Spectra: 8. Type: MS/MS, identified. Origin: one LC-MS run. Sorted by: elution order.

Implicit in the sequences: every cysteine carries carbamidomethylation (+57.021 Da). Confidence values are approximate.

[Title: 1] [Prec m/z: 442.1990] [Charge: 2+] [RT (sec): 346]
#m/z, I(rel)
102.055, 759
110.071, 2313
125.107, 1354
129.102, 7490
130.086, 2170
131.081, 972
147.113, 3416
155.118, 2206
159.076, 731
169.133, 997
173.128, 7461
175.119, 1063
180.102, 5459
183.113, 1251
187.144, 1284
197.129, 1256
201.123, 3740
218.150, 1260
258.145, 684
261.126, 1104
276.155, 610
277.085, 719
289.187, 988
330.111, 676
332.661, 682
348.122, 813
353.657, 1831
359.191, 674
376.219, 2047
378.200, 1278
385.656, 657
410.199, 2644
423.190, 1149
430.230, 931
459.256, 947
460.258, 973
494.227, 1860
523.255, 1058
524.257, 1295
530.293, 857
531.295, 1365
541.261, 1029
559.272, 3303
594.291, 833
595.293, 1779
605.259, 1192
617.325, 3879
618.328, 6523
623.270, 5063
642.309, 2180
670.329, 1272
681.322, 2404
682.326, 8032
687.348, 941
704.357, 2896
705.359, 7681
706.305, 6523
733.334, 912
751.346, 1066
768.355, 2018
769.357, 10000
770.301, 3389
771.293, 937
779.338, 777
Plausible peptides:
- IM[+15.9949]EAM[+15.9949]EK: 0.90
Modifications: oxidation on M2 and oxidation on M5
Chemical formula: C35H62N8O14S2
Monoisotopic mass: 882.3827 Da
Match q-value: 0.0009
Neutral mass: 882.383 Da
Marked peaks: 147.113 -> y1, 276.155 -> y2, 423.190 -> y3, 494.227 -> y4, 623.270 -> y5, 770.301 -> y6, 385.656 -> y6²⁺, 261.126 -> b2, 129.102 -> y1-H2O, 130.086 -> y1-NH3, 258.145 -> y2-H2O, 359.191 -> y3-CH4SO, 430.230 -> y4-CH4SO, 559.272 -> y5-CH4SO, 605.259 -> y5-H2O, 706.305 -> y6-CH4SO, 353.657 -> y6-CH4SO²⁺, 197.129 -> b2-CH4SO, 410.199 -> p-CH4SO²⁺, 102.055 -> imm E

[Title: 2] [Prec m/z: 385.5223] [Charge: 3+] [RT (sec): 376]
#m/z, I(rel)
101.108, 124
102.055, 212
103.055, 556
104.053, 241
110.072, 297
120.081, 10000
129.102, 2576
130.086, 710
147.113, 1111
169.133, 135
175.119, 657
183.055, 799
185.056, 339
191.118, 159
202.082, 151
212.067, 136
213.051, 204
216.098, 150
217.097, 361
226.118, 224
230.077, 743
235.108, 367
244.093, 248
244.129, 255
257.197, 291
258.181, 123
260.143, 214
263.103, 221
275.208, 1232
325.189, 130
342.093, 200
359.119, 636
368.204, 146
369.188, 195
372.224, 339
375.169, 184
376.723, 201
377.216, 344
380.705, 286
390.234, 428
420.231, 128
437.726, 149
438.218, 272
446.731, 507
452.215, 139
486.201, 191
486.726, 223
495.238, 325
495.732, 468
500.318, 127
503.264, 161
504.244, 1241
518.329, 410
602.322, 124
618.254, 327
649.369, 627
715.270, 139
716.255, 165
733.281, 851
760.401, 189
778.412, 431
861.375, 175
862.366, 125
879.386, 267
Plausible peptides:
- FDNEMKDKK: 0.99
Modifications: none
Chemical formula: C49H79N13O17S
Monoisotopic mass: 1153.5438 Da
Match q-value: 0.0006
Neutral mass: 1153.545 Da
Marked peaks: 147.113 -> y1, 275.208 -> y2, 390.234 -> y3, 518.329 -> y4, 649.369 -> y5, 325.189 -> y5²⁺, 778.412 -> y6, 260.143 -> y6³⁺, 446.731 -> y7²⁺, 504.244 -> y8²⁺, 263.103 -> b2, 129.102 -> y1-H2O, 130.086 -> y1-NH3, 257.197 -> y2-H2O, 258.181 -> y2-NH3, 372.224 -> y3-H2O, 500.318 -> y4-H2O, 760.401 -> y6-H2O, 380.705 -> y6-H2O²⁺, 437.726 -> y7-H2O²⁺, 438.218 -> y7-NH3²⁺, 495.238 -> y8-H2O²⁺, 495.732 -> y8-NH3²⁺, 235.108 -> a2, 202.082 -> internal-DN-CO, 216.098 -> internal-NE-CO, 230.077 -> internal-DN, 244.093 -> internal-NE, 244.129 -> internal-KD, 359.119 -> internal-DNE, 375.169 -> internal-MKD, 503.264 -> internal-MKDK, 101.108 -> imm K, 102.055 -> imm E, 104.053 -> imm M, 120.081 -> imm F

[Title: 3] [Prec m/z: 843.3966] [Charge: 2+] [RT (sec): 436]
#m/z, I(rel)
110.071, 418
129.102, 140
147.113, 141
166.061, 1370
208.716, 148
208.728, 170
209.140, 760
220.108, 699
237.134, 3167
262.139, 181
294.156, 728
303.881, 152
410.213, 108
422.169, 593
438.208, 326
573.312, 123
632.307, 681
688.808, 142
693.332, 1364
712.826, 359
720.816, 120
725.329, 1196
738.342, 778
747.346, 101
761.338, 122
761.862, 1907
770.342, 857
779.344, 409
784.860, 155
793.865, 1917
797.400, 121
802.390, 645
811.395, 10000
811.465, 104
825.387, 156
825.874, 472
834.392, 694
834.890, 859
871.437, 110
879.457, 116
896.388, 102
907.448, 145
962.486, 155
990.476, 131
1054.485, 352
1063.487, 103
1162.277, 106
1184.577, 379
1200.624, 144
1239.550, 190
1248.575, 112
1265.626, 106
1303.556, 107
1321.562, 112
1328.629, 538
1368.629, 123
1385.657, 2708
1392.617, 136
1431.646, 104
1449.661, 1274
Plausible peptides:
- VHGGSGGAQRM[+15.9949]PLCDK: 0.99
Modifications: oxidation on M11
Chemical formula: C67H112N24O23S2
Monoisotopic mass: 1684.7774 Da
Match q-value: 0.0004
Neutral mass: 1684.779 Da
Marked peaks: 147.113 -> y1, 262.139 -> y2, 422.169 -> y3, 632.307 -> y5, 779.344 -> y6, 1063.487 -> y8, 1248.575 -> y11, 1392.617 -> y13, 1449.661 -> y14, 725.329 -> y14²⁺, 793.865 -> y15²⁺, 237.134 -> b2, 294.156 -> b3, 438.208 -> b5, 907.448 -> b10, 1054.485 -> b11, 712.826 -> b14²⁺, 770.342 -> b15²⁺, 129.102 -> y1-H2O, 761.338 -> y6-H2O, 1184.577 -> y11-CH4SO, 1328.629 -> y13-CH4SO, 1385.657 -> y14-CH4SO, 1431.646 -> y14-H2O, 693.332 -> y14-CH4SO²⁺, 761.862 -> y15-CH4SO²⁺, 784.860 -> y15-H2O²⁺, 1200.624 -> b13-CH4SO, 209.140 -> a2, 410.213 -> a5, 879.457 -> a10, 811.395 -> p-CH4SO²⁺, 834.392 -> p-H2O²⁺, 834.890 -> p-NH3²⁺, 110.071 -> imm H

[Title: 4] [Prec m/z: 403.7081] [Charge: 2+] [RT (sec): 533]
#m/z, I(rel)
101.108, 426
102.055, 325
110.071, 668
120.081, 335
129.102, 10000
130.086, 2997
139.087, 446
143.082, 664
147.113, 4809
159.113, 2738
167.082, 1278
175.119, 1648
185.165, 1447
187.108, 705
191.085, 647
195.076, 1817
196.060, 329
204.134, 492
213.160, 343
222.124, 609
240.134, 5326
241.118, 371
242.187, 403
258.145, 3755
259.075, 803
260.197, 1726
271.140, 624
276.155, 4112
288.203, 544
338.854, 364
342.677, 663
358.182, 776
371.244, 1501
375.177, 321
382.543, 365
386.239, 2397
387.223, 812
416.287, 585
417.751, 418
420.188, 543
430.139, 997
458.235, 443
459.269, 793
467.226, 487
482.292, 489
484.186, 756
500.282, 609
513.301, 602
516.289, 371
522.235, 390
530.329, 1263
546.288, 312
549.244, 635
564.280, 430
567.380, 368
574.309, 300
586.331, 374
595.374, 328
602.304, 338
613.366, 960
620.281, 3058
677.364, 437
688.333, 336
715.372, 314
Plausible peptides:
- EM[+15.9949]NGVLK: 0.99
Modifications: oxidation on M2
Chemical formula: C33H59N9O12S
Monoisotopic mass: 805.4004 Da
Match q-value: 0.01
Neutral mass: 805.402 Da
Marked peaks: 147.113 -> y1, 260.197 -> y2, 416.287 -> y4, 530.329 -> y5, 677.364 -> y6, 129.102 -> y1-H2O, 130.086 -> y1-NH3, 242.187 -> y2-H2O, 513.301 -> y5-NH3, 613.366 -> y6-CH4SO, 259.075 -> b2-H2O, 430.139 -> b4-H2O, 102.055 -> a1, 101.108 -> imm K

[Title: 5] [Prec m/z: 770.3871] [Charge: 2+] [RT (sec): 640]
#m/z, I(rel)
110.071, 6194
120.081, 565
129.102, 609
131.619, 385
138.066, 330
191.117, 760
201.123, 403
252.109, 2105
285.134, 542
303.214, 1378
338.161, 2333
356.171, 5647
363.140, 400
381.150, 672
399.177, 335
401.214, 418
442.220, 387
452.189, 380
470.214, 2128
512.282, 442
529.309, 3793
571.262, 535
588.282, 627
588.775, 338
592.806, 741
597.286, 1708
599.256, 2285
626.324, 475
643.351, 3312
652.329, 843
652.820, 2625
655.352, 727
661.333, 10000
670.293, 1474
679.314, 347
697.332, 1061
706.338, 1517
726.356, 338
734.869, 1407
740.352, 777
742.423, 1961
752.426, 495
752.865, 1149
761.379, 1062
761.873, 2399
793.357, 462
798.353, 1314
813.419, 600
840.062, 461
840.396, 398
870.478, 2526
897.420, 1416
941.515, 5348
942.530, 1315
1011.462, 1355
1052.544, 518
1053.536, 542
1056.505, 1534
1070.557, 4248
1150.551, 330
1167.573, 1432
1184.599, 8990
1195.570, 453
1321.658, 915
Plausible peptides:
- AFHNEAQVNPERK: 0.99
Modifications: none
Chemical formula: C66H102N22O21
Monoisotopic mass: 1538.7590 Da
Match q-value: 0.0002
Neutral mass: 1538.760 Da
Marked peaks: 303.214 -> y2, 529.309 -> y4, 643.351 -> y5, 742.423 -> y6, 870.478 -> y7, 941.515 -> y8, 1070.557 -> y9, 1184.599 -> y10, 592.806 -> y10²⁺, 1321.658 -> y11, 661.333 -> y11²⁺, 734.869 -> y12²⁺, 356.171 -> b3, 470.214 -> b4, 599.256 -> b5, 670.293 -> b6, 798.353 -> b7, 897.420 -> b8, 1011.462 -> b9, 697.332 -> b12²⁺, 129.102 -> y1-H2O, 512.282 -> y4-NH3, 626.324 -> y5-NH3, 1052.544 -> y9-H2O, 1053.536 -> y9-NH3, 1167.573 -> y10-NH3, 652.329 -> y11-H2O²⁺, 652.820 -> y11-NH3²⁺, 726.356 -> y12-NH3²⁺, 338.161 -> b3-H2O, 191.117 -> a2, 442.220 -> a4, 571.262 -> a5, 761.379 -> p-H2O²⁺, 761.873 -> p-NH3²⁺, 252.109 -> internal-HN, 285.134 -> internal-FH, 363.140 -> internal-HNE-H2O, 381.150 -> internal-HNE, 399.177 -> internal-FHN, 452.189 -> internal-HNEA, 110.071 -> imm H, 120.081 -> imm F

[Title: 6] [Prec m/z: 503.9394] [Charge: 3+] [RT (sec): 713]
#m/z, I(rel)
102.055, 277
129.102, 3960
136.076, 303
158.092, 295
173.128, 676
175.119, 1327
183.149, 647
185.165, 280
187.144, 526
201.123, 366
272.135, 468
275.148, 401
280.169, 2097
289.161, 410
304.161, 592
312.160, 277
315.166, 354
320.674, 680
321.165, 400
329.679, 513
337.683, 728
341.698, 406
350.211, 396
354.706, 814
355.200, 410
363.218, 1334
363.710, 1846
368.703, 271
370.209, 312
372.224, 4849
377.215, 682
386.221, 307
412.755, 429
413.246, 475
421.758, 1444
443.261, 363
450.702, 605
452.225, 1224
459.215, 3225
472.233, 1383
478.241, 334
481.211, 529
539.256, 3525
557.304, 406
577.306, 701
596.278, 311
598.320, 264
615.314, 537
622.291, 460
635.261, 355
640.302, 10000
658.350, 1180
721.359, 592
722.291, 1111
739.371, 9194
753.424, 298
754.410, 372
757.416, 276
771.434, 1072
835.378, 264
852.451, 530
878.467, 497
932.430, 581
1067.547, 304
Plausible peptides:
- KGEKNTIVTSYNR: 0.99
Modifications: none
Chemical formula: C64H108N20O22
Monoisotopic mass: 1508.7947 Da
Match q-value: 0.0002
Neutral mass: 1508.796 Da
Marked peaks: 175.119 -> y1, 289.161 -> y2, 452.225 -> y3, 539.256 -> y4, 640.302 -> y5, 739.371 -> y6, 852.451 -> y7, 1067.547 -> y9, 598.320 -> y10²⁺, 315.166 -> b3, 443.261 -> b4, 557.304 -> b5, 658.350 -> b6, 329.679 -> b6²⁺, 771.434 -> b7, 386.221 -> b7²⁺, 158.092 -> y1-NH3, 272.135 -> y2-NH3, 622.291 -> y5-H2O, 721.359 -> y6-H2O, 320.674 -> b6-H2O²⁺, 321.165 -> b6-NH3²⁺, 753.424 -> b7-H2O, 754.410 -> b7-NH3, 377.215 -> b7-H2O²⁺, 173.128 -> internal-VT-CO, 201.123 -> internal-VT, 102.055 -> imm E, 136.076 -> imm Y

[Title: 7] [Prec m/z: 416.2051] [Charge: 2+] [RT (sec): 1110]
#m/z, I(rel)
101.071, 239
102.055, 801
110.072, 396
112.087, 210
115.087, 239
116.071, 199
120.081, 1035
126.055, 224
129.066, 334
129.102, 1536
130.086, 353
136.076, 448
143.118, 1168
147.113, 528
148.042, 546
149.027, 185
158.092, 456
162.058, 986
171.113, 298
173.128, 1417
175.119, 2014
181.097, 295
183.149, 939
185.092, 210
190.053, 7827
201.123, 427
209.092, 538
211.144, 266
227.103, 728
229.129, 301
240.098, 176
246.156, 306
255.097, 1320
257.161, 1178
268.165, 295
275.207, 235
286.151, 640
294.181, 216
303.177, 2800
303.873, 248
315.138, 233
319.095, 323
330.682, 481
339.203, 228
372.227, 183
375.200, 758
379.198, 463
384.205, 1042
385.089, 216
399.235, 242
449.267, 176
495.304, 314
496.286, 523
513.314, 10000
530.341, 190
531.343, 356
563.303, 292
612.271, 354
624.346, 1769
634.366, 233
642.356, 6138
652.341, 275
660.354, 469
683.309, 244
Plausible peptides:
- [+42.0106]-M[+15.9949]EPIGAR: 0.99
Modifications: acetylation on the N-terminus and oxidation on M1
Chemical formula: C34H58N10O12S
Monoisotopic mass: 830.3956 Da
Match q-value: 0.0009
Neutral mass: 830.396 Da
Marked peaks: 175.119 -> y1, 246.156 -> y2, 303.177 -> y3, 513.314 -> y5, 257.161 -> y5²⁺, 642.356 -> y6, 190.053 -> b1, 319.095 -> b2, 158.092 -> y1-NH3, 229.129 -> y2-NH3, 286.151 -> y3-NH3, 399.235 -> y4-NH3, 496.286 -> y5-NH3, 624.346 -> y6-H2O, 255.097 -> b2-CH4SO, 162.058 -> a1, 384.205 -> p-CH4SO²⁺, 101.071 -> internal-GA-CO, 129.066 -> internal-GA, 143.118 -> internal-IG-CO, 171.113 -> internal-IG, 183.149 -> internal-PI-CO, 209.092 -> internal-EP-H2O, 211.144 -> internal-PI, 227.103 -> internal-EP, 268.165 -> internal-PIG, 339.203 -> internal-PIGA, 102.055 -> imm E, 112.087 -> imm R-NH3

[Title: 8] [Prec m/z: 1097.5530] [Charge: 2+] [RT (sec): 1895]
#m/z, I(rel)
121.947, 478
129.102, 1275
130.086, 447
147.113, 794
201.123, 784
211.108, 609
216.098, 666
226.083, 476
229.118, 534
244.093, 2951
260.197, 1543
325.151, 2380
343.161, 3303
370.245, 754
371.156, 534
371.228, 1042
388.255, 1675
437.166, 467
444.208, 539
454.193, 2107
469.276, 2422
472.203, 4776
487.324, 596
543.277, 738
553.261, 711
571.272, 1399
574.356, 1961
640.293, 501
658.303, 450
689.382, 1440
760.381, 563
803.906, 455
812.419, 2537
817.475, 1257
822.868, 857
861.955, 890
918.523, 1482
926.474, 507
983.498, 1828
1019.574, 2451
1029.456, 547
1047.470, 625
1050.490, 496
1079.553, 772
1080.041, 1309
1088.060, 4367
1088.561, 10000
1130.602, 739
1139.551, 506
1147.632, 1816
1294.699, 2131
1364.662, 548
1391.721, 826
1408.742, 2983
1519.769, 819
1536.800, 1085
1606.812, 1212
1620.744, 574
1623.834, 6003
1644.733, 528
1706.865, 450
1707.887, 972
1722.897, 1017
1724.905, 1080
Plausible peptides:
- EVNEVSQNFQTTKDSVQLK: 0.99
Modifications: none
Chemical formula: C93H152N26O35
Monoisotopic mass: 2193.0913 Da
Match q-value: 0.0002
Neutral mass: 2193.091 Da
Marked peaks: 147.113 -> y1, 260.197 -> y2, 388.255 -> y3, 487.324 -> y4, 574.356 -> y5, 689.382 -> y6, 817.475 -> y7, 918.523 -> y8, 1019.574 -> y9, 1147.632 -> y10, 1294.699 -> y11, 1408.742 -> y12, 1536.800 -> y13, 1623.834 -> y14, 812.419 -> y14²⁺, 1722.897 -> y15, 861.955 -> y15²⁺, 926.474 -> y16²⁺, 983.498 -> y17²⁺, 229.118 -> b2, 343.161 -> b3, 472.203 -> b4, 571.272 -> b5, 658.303 -> b6, 1047.470 -> b9, 1620.744 -> b14, 129.102 -> y1-H2O, 130.086 -> y1-NH3, 370.245 -> y3-H2O, 371.228 -> y3-NH3, 1130.602 -> y10-NH3, 1391.721 -> y12-NH3, 1519.769 -> y13-NH3, 1606.812 -> y14-NH3, 803.906 -> y14-NH3²⁺, 211.108 -> b2-H2O, 325.151 -> b3-H2O, 454.193 -> b4-H2O, 553.261 -> b5-H2O, 640.293 -> b6-H2O, 1029.456 -> b9-H2O, 201.123 -> a2, 444.208 -> a4, 543.277 -> a5, 216.098 -> internal-SQ, 226.083 -> internal-NE-H2O, 244.093 -> internal-NE

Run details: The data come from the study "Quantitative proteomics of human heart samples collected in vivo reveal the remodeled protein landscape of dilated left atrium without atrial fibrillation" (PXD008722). The sample was obtained from Homo sapiens. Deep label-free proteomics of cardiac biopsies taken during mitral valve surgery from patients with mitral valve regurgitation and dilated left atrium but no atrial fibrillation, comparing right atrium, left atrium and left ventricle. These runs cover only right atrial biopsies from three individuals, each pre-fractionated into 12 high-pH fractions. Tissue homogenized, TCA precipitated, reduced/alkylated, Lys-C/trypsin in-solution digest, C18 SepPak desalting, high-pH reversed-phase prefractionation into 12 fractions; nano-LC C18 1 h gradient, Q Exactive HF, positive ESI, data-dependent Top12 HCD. Experimental condition: material: right atrium biopsy; clinical group: mitral valve regurgitation; fraction: 7. The protease here was trypsin. The fragments were produced by HCD.